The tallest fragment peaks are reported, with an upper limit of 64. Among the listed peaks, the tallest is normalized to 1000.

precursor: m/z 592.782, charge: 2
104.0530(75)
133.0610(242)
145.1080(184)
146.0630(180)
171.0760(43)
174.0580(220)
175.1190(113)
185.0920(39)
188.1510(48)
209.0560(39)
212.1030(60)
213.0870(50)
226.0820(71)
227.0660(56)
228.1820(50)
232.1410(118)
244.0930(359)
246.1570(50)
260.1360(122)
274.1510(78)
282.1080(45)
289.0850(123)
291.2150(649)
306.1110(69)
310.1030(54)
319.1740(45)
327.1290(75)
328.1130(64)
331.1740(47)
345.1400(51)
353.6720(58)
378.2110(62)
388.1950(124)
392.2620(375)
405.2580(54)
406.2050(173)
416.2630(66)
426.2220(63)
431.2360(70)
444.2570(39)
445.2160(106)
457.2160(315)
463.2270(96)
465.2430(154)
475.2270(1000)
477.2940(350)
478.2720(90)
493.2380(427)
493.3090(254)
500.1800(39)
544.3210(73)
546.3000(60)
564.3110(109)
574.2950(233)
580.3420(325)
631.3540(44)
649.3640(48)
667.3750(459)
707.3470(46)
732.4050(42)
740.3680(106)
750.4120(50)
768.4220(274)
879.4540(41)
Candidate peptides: {"[Acetyl]-MDQTSSTTK[iTRAQ4plex]": "secure"}
PTMs: acetylation on the N-terminus and an iTRAQ 4-plex tag on K9 | Chemical formula: C44[13C]3H81N12[15N]O20S | Explained intensity: 37% | Bonds covered: 8 of 8 | Taxon: Mus musculus | Observed mass: 1183.549 Da
Assigned peaks: 104.0530: Imm-M; 145.1080: whole tag; 146.0630: a1; 174.0580: b1; 289.0850: b2; 291.2150: y1; 327.1290: internal DQT-H2O; 345.1400: internal DQT; 392.2620: y2; 493.3090: y3; 500.1800: b4-H2O; 580.3420: y4; 649.3640: y5-H2O; 667.3750: y5; 750.4120: y6-H2O; 768.4220: y6; 879.4540: y7-NH3

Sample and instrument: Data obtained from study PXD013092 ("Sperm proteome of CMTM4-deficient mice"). The sample was prepared from Mus musculus. Conditions of this sample: material: sperm; itraq mix: Cmtm4 knockout and wild type. The proteins were cleaved with trypsin. Instrument of acquisition: Q Exactive.